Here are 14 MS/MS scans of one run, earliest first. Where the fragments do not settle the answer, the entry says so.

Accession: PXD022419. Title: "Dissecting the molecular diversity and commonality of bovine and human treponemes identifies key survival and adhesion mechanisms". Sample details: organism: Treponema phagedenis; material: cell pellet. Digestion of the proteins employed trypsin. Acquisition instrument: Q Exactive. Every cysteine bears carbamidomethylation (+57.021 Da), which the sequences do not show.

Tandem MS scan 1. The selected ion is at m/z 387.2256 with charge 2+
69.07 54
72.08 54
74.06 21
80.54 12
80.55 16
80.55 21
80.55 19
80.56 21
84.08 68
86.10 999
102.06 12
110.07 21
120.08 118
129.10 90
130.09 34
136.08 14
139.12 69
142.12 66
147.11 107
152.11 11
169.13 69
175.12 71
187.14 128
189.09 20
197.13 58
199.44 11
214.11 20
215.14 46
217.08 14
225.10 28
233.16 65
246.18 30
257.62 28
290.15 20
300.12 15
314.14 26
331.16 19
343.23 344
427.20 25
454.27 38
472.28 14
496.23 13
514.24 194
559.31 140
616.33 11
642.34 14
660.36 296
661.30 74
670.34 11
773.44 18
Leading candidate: ITSEPVK
Confidence: 0.99
Next best: none in contention
Mass error: +4.6 ppm | Order not fixed by the main ion series: none
Labelled peaks: 86.10 imm(L/I) | 343.23 y3+ | 660.36 y6+ | 559.31 y5+ | 187.14 a2+ | 147.11 y1+ | 129.10 y1-H2O+ | 84.08 imm(K-NH3) | 197.13 b2-H2O+ | 72.08 imm(V) | 215.14 b2+ | 454.27 y4-H2O+ | 130.09 y1-NH3+ | 246.18 y2+ | 314.14 internal SEP | 74.06 imm(T) | 189.09 internal TS | 773.44 parent+ | 217.08 internal SE | 472.28 y4+ | 642.34 y6-H2O+ | 102.06 imm(E)

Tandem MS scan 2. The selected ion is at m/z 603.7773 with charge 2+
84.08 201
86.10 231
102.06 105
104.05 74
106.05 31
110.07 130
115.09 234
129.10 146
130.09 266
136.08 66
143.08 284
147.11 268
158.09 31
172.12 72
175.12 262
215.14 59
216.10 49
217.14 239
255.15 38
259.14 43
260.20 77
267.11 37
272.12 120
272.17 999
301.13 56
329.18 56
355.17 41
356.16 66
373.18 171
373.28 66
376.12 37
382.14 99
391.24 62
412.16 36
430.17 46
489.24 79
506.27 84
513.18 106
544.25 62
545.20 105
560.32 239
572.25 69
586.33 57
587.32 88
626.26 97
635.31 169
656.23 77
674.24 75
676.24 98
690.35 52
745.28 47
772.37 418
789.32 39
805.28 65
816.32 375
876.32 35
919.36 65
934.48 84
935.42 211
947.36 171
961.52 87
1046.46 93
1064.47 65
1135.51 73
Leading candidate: AAEYHEDMIK
Confidence: 0.99
Next best: none in contention
Mass error: +1.1 ppm | Order not fixed by the main ion series: none
Labelled peaks: 772.37 y6+ | 816.32 b7+ | 143.08 b2+ | 147.11 y1+ | 130.09 y1-NH3+ | 115.09 a2+ | 86.10 imm(L/I) | 935.42 y7+ | 84.08 imm(K-NH3) | 947.36 b8+ | 635.31 y5+ | 129.10 y1-H2O+ | 110.07 imm(H) | 272.12 b3+ | 513.18 internal HEDM | 102.06 imm(E) | 545.20 internal YHED | 382.14 internal HED | 1046.46 y8-H2O+ | 506.27 y4+ | 489.24 y4-NH3+ | 260.20 y2+ | 104.05 imm(M) | 1135.51 y9+ | 572.25 b5+ | 136.08 imm(Y) | 919.36 a8+ | 1064.47 y8+ | 391.24 y3+ | 544.25 a5+ | 301.13 internal YH | 430.17 internal EYH | 376.12 internal EDM | 267.11 internal HE | 412.16 internal EYH-H2O

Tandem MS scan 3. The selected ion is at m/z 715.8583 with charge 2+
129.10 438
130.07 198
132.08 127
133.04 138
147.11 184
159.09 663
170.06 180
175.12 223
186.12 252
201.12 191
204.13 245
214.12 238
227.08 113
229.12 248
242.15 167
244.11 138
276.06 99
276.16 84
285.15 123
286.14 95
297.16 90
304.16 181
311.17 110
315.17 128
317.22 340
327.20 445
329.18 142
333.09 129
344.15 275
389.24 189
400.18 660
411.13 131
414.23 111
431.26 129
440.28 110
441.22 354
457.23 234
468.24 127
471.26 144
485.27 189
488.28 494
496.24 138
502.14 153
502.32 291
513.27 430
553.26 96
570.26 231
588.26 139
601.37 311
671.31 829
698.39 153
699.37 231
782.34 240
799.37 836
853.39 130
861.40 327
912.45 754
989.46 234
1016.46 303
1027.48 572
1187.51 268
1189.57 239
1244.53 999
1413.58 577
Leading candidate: IQSLQFGHSSGNR
Confidence: 0.75
Next best: none in contention
Labelled peaks: 861.40 y8+ | 1189.57 y11+ | 989.46 y9+ | 175.12 y1+ | 242.15 b2+ | 329.18 b3+ | 311.17 b3-H2O+

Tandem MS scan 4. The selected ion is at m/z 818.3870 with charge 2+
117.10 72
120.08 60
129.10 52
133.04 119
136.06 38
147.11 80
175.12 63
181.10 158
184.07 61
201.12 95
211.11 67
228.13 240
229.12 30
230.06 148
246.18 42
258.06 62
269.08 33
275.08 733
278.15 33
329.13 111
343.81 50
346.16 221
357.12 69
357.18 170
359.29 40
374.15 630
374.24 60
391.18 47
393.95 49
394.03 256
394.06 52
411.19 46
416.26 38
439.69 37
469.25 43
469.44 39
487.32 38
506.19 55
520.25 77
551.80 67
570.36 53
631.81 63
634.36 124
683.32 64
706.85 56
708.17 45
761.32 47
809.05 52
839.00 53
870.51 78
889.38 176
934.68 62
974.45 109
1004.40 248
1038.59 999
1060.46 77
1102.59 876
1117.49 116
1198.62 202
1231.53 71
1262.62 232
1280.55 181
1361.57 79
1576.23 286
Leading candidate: CNVCPASNVM(+15.99)LGAVK
Confidence: 0.99
Next best: none in contention
Mass error: +1.0 ppm | Order not fixed by the main ion series: C1-N2, P5-V9, G12-A13
Labelled peaks: 1038.59 y11-CH4SO+ | 1102.59 y11+ | 275.08 b2+ | 374.15 b3+ | 228.13 internal GAV | 1262.62 y12+ | 346.16 a3+ | 1198.62 y12-CH4SO+ | 634.36 y6+ | 133.04 a1+ | 329.13 internal CPA | 147.11 y1+ | 870.51 y9-CH4SO+ | 357.12 b3-NH3+ | 551.80 y11++ | 631.81 y12++ | 258.06 b2-NH3+ | 374.24 y4+ | 570.36 y6-CH4SO+ | 129.10 y1-H2O+ | 246.18 y2+ | 487.32 y5+
Another precursor seems to contribute: DLQYIDQDNNNER, 2+, precursor 818.86. Ions: 175.12 y1+ | 229.12 b2+ | 357.18 b3+ | 761.32 y6+ | 889.38 y7+ | 1004.40 y8+ | 1117.49 y9+ | 1280.55 y10+

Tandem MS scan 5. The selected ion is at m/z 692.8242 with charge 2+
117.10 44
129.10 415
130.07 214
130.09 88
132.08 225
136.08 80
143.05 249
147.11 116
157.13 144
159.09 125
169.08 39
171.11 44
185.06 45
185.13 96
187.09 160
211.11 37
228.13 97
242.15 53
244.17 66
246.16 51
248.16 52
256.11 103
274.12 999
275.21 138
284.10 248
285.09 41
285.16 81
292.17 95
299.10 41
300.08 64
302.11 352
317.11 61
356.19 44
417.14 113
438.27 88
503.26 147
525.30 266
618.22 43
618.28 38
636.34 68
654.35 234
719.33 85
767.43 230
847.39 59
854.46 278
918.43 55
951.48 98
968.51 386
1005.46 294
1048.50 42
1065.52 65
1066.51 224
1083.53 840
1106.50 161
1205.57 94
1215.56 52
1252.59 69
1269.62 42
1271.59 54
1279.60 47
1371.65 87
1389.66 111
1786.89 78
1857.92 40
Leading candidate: DWDNSLESYKK
Confidence: 0.99
Next best: none in contention
Mass error: +2.3 ppm | Order not fixed by the main ion series: none
Labelled peaks: 274.12 a2+ | 1083.53 y9+ | 129.10 y1-H2O+ | 968.51 y8+ | 302.11 b2+ | 854.46 y7+ | 525.30 y4+ | 284.10 b2-H2O+ | 654.35 y5+ | 767.43 y6+ | 1066.51 y9-NH3+ | 275.21 y2+ | 159.09 imm(W) | 147.11 y1+ | 417.14 b3+ | 951.48 y8-NH3+ | 292.17 internal YK | 438.27 y3+ | 130.09 y1-NH3+ | 136.08 imm(Y) | 1252.59 y10-NH3+ | 636.34 y5-H2O+ | 1065.52 y9-H2O+ | 317.11 internal DNS | 618.22 b5+ | 1269.62 y10+ | 299.10 internal DNS-H2O

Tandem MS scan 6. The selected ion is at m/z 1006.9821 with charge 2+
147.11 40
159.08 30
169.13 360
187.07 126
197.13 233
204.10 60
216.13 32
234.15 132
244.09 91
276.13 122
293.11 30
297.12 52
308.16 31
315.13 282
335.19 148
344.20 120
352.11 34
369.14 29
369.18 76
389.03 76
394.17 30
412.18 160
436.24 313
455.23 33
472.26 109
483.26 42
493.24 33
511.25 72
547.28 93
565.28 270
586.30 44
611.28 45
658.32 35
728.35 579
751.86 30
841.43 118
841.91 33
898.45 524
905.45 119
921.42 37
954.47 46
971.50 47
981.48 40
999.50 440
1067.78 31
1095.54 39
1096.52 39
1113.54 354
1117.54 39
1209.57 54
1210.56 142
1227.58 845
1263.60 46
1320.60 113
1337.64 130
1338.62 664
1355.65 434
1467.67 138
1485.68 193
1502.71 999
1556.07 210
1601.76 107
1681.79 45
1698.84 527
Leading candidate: ADQPVFQNNTGLYETTSK
Confidence: 0.99
Next best: none in contention
Mass error: +0.5 ppm | Order not fixed by the main ion series: A1-D2
Labelled peaks: 1502.71 y13+ | 1227.58 y11+ | 1338.62 y12-NH3+ | 728.35 y6+ | 1698.84 y15+ | 898.45 y8+ | 999.50 y9+ | 1355.65 y12+ | 169.13 internal PV-CO | 1113.54 y10+ | 436.24 y4+ | 315.13 b3+ | 565.28 y5+ | 197.13 internal PV | 1485.68 y13-NH3+ | 412.18 b4+ | 335.19 y3+ | 1210.56 y11-NH3+ | 234.15 y2+ | 1337.64 y12-H2O+ | 187.07 b2+ | 276.13 internal FQ | 344.20 internal PVF | 841.43 y7+ | 472.26 internal QPVF | 547.28 y5-H2O+ | 244.09 internal DQ | 511.25 b5+ | 1209.57 y11-H2O+ | 297.12 b3-H2O+ | 586.30 internal PVFQN | 483.26 a5+ | 147.11 y1+ | 1096.52 y10-NH3+ | 1095.54 y10-H2O+ | 658.32 b6+ | 493.24 b5-H2O+ | 216.13 y2-H2O+ | 159.08 a2+ | 293.11 internal YE | 394.17 b4-H2O+ | 751.86 y13++

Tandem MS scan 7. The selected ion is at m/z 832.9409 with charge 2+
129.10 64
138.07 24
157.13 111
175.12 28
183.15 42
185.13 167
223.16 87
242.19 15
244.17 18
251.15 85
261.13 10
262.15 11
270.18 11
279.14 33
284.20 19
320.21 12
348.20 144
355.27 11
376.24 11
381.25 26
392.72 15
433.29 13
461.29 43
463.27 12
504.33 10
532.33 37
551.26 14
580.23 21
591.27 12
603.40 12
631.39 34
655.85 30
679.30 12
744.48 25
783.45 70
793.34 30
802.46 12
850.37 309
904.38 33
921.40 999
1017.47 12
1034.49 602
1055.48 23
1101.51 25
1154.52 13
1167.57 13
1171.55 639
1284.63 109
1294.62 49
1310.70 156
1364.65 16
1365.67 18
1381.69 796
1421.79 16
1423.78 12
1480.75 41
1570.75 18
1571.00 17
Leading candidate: AIVPIHIAGNVCNMR
Confidence: 0.99
Next best: none in contention
Mass error: +1.3 ppm | Order not fixed by the main ion series: A1-I2, C12-M14
Labelled peaks: 921.40 y8+ | 1381.69 y12+ | 1171.55 y10+ | 1034.49 y9+ | 850.37 y7+ | 185.13 b2+ | 348.20 internal PIH | 157.13 a2+ | 1284.63 y11+ | 223.16 internal IH-CO | 251.15 internal IH | 461.29 internal PIHI | 1480.75 y13+ | 532.33 internal PIHIA | 631.39 b6+ | 904.38 y8-NH3+ | 793.34 y6+ | 175.12 y1+ | 381.25 b4+ | 744.48 b7+ | 580.23 y4+ | 284.20 b3+ | 1364.65 y12-NH3+ | 1154.52 y10-NH3+ | 1017.47 y9-NH3+ | 603.40 a6+ | 679.30 y5+

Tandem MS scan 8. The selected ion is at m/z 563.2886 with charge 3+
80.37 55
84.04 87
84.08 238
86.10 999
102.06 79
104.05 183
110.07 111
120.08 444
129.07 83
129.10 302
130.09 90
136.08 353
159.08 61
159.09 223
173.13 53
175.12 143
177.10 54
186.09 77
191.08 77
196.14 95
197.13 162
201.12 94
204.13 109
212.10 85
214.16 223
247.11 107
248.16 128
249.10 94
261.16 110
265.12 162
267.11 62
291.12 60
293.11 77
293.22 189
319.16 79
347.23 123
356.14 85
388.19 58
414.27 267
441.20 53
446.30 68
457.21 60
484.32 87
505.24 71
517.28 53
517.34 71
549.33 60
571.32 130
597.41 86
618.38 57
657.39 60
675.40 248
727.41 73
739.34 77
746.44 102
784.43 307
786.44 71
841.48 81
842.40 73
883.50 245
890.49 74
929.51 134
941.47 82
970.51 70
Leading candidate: EYISGFTGSAGTAVVTK
Confidence: 0.99
Next best: none in contention
Mass error: -1.5 ppm | Order not fixed by the main ion series: E1-Y2, I3-T7, G8-S9, T16-K17
Labelled peaks: 86.10 imm(L/I) | 120.08 imm(F) | 136.08 imm(Y) | 129.10 y1-H2O+ | 675.40 y7+ | 84.08 imm(K-NH3) | 265.12 a2+ | 248.16 y2+ | 347.23 y3+ | 746.44 y8+ | 130.09 y1-NH3+ | 84.04 imm(E-H2O) | 102.06 a1+ | 293.11 b2+ | 890.49 y10+ | 517.34 y5+ | 446.30 y4+ | 657.39 y7-H2O+ | 388.19 b3-H2O+ | 618.38 y6+

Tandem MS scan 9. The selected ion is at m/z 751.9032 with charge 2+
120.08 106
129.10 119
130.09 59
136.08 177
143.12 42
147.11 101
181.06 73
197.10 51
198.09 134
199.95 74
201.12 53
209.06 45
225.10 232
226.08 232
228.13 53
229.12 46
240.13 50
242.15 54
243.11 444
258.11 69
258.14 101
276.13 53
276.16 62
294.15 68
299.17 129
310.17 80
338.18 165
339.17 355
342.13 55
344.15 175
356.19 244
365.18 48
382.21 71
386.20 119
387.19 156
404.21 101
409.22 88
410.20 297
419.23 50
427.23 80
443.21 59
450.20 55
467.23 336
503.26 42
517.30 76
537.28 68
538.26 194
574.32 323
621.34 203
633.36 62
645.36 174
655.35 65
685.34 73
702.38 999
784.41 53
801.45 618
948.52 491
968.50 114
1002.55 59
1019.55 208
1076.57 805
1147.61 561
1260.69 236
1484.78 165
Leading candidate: QNLAGAFVGAGLQEK
Confidence: 0.99
Next best: none in contention
Mass error: +2.0 ppm | Order not fixed by the main ion series: Q1-N2
Labelled peaks: 702.38 y7+ | 1076.57 y11+ | 801.45 y8+ | 1147.61 y12+ | 948.52 y9+ | 243.11 b2+ | 339.17 b3-NH3+ | 467.23 b5-NH3+ | 574.32 y5+ | 410.20 b4-NH3+ | 356.19 b3+ | 1260.69 y13+ | 225.10 b2-H2O+ | 226.08 b2-NH3+ | 1019.55 y10+ | 538.26 b6-NH3+ | 645.36 y6+ | 338.18 b3-H2O+ | 387.19 y3-NH3+ | 299.17 internal NLA | 129.10 y1-H2O+ | 386.20 y3-H2O+ | 968.50 b11-H2O+ | 120.08 imm(F) | 258.14 y2-H2O+ | 404.21 y3+ | 147.11 y1+ | 409.22 b4-H2O+ | 427.23 b4+ | 517.30 y4+ | 258.11 internal QE | 537.28 b6-H2O+ | 276.16 y2+ | 130.09 y1-NH3+ | 242.15 internal LQ | 228.13 internal NL | 276.13 internal GAF | 784.41 y8-NH3+

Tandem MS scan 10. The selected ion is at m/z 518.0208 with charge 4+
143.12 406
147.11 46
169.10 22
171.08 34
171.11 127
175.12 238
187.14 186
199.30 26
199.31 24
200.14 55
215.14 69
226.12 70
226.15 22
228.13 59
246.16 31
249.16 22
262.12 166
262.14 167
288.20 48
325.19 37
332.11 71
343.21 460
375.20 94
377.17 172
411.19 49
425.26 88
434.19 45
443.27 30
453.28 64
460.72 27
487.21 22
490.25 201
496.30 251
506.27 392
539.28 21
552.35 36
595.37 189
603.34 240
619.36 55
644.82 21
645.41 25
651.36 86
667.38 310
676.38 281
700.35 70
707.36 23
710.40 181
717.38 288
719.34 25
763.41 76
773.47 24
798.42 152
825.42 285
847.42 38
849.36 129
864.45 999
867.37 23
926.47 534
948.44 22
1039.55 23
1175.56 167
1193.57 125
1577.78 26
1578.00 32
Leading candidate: EDKNWGHVINLSGLYPAR
Confidence: 0.99
Next best: none in contention
Mass error: +2.4 ppm | Order not fixed by the main ion series: E1-N4, W5-H7, V8-N10
Labelled peaks: 343.21 y3+ | 506.27 y4+ | 676.38 y6+ | 175.12 y1+ | 1175.56 b10-H2O+ | 849.36 b7-H2O+ | 1193.57 b10+ | 763.41 y7+ | 619.36 y5+ | 434.19 b7++ | 246.16 y2+ | 867.37 b7+ | 948.44 b8-H2O+ | 487.21 b4+ | 644.82 b11-H2O++
Another precursor seems to contribute: AVFNLLDDK, 2+, precursor 517.78. Ions: 147.11 y1+ | 171.11 b2+ | 262.14 y2+ | 377.17 y3+ | 490.25 y4+ | 603.34 y5+ | 717.38 y6+ | 864.45 y7+

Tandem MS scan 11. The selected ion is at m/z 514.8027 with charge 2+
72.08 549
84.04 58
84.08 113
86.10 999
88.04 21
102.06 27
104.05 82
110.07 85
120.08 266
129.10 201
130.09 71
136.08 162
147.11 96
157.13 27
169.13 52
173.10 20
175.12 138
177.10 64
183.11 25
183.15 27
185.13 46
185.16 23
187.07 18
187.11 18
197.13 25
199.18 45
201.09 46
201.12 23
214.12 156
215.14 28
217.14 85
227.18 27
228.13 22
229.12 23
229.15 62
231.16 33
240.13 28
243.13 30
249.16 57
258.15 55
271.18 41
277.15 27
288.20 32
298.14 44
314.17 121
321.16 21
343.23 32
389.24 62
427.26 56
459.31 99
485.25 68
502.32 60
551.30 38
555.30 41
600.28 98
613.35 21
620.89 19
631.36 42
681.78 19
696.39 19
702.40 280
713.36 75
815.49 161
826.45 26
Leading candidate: GGVLAELLEK
Confidence: 0.99
Next best: none in contention
Mass error: -0.5 ppm | Order not fixed by the main ion series: G1-V3, L8-E9
Labelled peaks: 86.10 imm(L/I) | 72.08 imm(V) | 702.40 y6+ | 129.10 y1-H2O+ | 815.49 y7+ | 214.12 b3+ | 314.17 internal LAE | 84.08 imm(K-NH3) | 147.11 y1+ | 130.09 y1-NH3+ | 389.24 y3+ | 502.32 y4+ | 84.04 imm(E-H2O) | 427.26 internal LAEL | 258.15 y2-H2O+ | 201.09 internal AE | 185.13 internal LA | 199.18 internal LL-CO | 631.36 y5+ | 243.13 internal EL | 215.14 internal EL-CO | 157.13 internal LA-CO | 102.06 imm(E) | 227.18 internal LL | 613.35 y5-H2O+

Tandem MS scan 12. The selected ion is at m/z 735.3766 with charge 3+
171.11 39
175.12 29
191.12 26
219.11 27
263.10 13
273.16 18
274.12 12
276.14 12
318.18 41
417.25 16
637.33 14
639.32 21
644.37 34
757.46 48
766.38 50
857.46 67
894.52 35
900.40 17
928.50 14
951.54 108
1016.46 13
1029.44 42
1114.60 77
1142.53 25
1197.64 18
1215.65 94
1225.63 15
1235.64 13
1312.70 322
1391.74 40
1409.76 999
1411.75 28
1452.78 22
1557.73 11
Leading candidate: AVFAGSFDPPTYGHLNIIER
Confidence: 0.99
Next best: none in contention
Mass error: +0.8 ppm | Order not fixed by the main ion series: A1-V2, A4-D8, N16-I17, I18-E19
Labelled peaks: 1409.76 y12+ | 1312.70 y11+ | 951.54 y8+ | 1215.65 y10+ | 1114.60 y9+ | 757.46 y6+ | 318.18 b3+ | 1391.74 y12-H2O+ | 171.11 b2+ | 894.52 y7+ | 644.37 y5+ | 175.12 y1+ | 219.11 internal FA | 191.12 internal FA-CO | 1197.64 y10-H2O+ | 417.25 y3+ | 263.10 internal FD | 276.14 internal FAG

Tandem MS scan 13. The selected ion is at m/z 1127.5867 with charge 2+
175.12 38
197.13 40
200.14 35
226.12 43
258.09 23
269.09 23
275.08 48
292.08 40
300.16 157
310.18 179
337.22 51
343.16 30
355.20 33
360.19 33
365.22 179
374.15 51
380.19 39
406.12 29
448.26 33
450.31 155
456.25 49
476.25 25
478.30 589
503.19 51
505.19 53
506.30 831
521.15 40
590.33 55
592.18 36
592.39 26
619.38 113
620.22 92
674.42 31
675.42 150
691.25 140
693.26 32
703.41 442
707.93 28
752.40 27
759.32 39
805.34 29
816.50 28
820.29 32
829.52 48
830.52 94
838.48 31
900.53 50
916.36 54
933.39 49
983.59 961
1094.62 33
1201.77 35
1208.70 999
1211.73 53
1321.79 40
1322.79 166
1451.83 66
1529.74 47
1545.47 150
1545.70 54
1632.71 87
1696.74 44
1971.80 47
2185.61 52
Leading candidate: IADMCNVEIPQPGPLLPVYK
Confidence: 0.90
Next best: none in contention
Mass error: +2.3 ppm | Order not fixed by the main ion series: I1-D3, M4-E8, P10-Q11, P12-G13, P14-L15, P17-V18, Y19-K20
Labelled peaks: 1208.70 y11+ | 983.59 y9+ | 506.30 y4+ | 478.30 internal PGPLL | 365.22 internal PGPL | 310.18 y2+ | 300.16 b3+ | 619.38 y5+ | 590.33 internal PQPGPL | 916.36 b8-NH3+ | 505.19 internal MCNV | 374.15 internal CNV | 503.19 internal CNVE | 456.25 internal NVEI | 933.39 b8+ | 275.08 internal CN | 829.52 y7+ | 226.12 internal PQ | 1321.79 y12+ | 521.15 internal DMCN | 292.08 internal MC | 197.13 internal PV | 380.19 internal PQPG | 360.19 internal PVY | 1094.62 y10-NH3+ | 343.16 internal NVE | 406.12 internal MCN

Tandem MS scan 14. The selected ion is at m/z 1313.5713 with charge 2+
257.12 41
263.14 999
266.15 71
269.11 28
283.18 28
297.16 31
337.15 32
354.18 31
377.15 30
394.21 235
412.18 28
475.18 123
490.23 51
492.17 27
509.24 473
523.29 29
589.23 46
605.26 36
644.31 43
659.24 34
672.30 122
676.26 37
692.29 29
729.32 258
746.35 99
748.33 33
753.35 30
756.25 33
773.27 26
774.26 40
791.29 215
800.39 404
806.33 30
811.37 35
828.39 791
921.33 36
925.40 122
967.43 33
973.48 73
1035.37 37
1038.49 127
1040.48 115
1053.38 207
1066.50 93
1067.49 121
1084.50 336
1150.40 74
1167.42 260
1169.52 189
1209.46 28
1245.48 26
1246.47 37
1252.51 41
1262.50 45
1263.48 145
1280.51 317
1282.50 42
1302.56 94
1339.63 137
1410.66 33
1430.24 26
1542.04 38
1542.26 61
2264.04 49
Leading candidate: QQPPAQDYGVPDFDNSDFDNLPF
Confidence: 0.60
Next best: none in contention
Labelled peaks: 263.14 y2+ | 509.24 internal PPAQD | 1084.50 b10+ | 394.21 internal QPPA | 475.18 internal PDFD | 672.30 internal PPAQDY | 1067.49 b10-NH3+ | 1066.50 b10-H2O+ | 266.15 internal PPA | 490.23 internal FDNL | 589.23 internal PDFDN | 257.12 b2+ | 967.43 b9-H2O+ | 748.33 b7-NH3+ | 337.15 b3-NH3+ | 354.18 b3+ | 297.16 internal PAQ | 377.15 internal FDN | 412.18 internal PAQD | 492.17 internal DFDN